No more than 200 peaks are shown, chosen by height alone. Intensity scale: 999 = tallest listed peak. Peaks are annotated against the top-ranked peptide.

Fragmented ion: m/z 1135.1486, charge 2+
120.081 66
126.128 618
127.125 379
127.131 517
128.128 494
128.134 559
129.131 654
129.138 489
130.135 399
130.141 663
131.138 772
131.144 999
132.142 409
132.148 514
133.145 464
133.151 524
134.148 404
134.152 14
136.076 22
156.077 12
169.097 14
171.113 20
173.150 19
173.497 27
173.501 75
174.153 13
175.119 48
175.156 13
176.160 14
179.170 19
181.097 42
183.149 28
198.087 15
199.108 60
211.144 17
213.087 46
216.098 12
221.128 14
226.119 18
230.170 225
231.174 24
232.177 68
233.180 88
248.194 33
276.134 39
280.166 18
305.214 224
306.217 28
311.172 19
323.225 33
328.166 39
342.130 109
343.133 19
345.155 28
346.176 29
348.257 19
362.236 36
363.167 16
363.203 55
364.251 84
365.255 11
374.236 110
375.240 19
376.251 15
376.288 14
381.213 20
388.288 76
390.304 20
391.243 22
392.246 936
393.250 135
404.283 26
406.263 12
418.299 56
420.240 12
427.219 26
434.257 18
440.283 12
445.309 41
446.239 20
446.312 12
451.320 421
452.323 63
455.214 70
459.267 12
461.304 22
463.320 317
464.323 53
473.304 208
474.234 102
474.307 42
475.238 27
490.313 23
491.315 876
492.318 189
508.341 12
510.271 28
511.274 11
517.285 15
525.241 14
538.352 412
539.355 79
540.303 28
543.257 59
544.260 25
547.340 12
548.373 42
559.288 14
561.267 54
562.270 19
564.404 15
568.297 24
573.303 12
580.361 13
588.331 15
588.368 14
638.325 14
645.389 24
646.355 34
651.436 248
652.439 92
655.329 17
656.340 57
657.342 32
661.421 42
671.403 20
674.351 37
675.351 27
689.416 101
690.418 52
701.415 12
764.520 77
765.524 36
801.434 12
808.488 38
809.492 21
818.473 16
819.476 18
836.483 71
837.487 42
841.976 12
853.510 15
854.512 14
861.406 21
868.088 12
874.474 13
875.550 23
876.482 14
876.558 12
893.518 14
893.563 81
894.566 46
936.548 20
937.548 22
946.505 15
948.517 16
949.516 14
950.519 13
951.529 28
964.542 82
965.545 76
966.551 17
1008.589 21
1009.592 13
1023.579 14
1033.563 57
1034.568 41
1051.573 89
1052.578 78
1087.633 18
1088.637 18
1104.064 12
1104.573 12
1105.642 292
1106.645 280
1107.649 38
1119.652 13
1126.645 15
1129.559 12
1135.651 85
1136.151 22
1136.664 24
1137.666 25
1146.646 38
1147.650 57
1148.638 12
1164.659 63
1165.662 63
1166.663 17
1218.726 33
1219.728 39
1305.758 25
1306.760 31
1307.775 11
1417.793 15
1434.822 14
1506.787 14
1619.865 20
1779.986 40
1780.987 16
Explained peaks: 451.320 y1; 538.352 y2; 651.436 y3; 764.520 y4; 893.563 y5; 1008.589 y6; 1105.642 y7; 1218.726 y8; 1305.758 y9; 392.246 b1; 491.315 b2; 588.368 b3; 689.416 b4; 836.483 b5; 964.542 b6; 1051.573 b7; 1164.659 b8; 875.550 y5-18; 1087.633 y7-18; 473.304 b2-18; 671.403 b4-18; 818.473 b5-18; 1033.563 b7-18; 1146.646 b8-18; 364.251 a1; 463.320 a2; 661.421 a4; 808.488 a5; 936.548 a6; 1023.579 a7; 1136.664 a8; 1126.645 precursor-17^2; 171.113 internal PT-28; 181.097 internal PT-18; 183.149 internal LP-28; 198.087 internal QS-18; 199.108 internal PT; 211.144 internal LP; 213.087 internal PD; 216.098 internal QS; 276.134 internal FQ; 328.166 internal PTF-18; 342.130 internal PDE; 345.155 internal FQS-18; 346.176 internal PTF; 363.167 internal FQS; 455.214 internal LPDE; 474.234 internal PTFQ; 561.267 internal PTFQS; 568.297 internal PDEIL; 655.329 internal PDEILS; 674.351 internal PTFQSL; 120.081 immonium F; 305.214 intact tag; 126.128 tag reporter; 127.125 tag reporter; 127.131 tag reporter; 128.128 tag reporter; 128.134 tag reporter; 129.131 tag reporter; 129.138 tag reporter; 130.135 tag reporter; 130.141 tag reporter; 131.138 tag reporter; 131.144 tag reporter; 132.142 tag reporter; 132.148 tag reporter; 133.145 tag reporter; 133.151 tag reporter; 134.148 tag reporter; 134.152 tag reporter; 306.217 intact tag 13C; 343.133 internal PDE 13C; 365.255 a1 13C; 393.250 b1 13C; 452.323 y1 13C; 464.323 a2 13C; 474.307 b2-18 13C; 475.238 internal PTFQ 13C; 492.318 b2 13C; 539.355 y2 13C; 562.270 internal PTFQS 13C; 652.439 y3 13C; 675.351 internal PTFQSL 13C; 690.418 b4 13C; 765.524 y4 13C; 809.492 a5 13C; 837.487 b5 13C; 876.558 y5-18 13C; 894.566 y5 13C; 937.548 a6 13C; 965.545 b6 13C; 966.551 b6 13C2; 1009.592 y6 13C; 1034.568 b7-18 13C; 1052.578 b7 13C; 1088.637 y7-18 13C; 1106.645 y7 13C; 1107.649 y7 13C2; 1137.666 a8 13C; 1165.662 b8 13C; 1166.663 b8 13C2; 1219.728 y8 13C; 1306.760 y9 13C; 1307.775 y9 13C2
ID: [TMTpro]-SVPTFQSLPDEILSK[TMTpro] (99%)
Modifications: a TMTpro tag on the N-terminus and a TMTpro tag on K15 | Precursor mass error: -1.6 ppm | Matched intensity: 87% | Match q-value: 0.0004 | Measured neutral mass: 2268.283 Da | Order not fixed by the main ion series: none

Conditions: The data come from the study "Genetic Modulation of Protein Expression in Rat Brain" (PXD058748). Origin (species): Rattus norvegicus. The sample: material: whole brain. Protein digestion was performed with trypsin. Mass spectrometer Orbitrap Fusion, fragmentation HCD.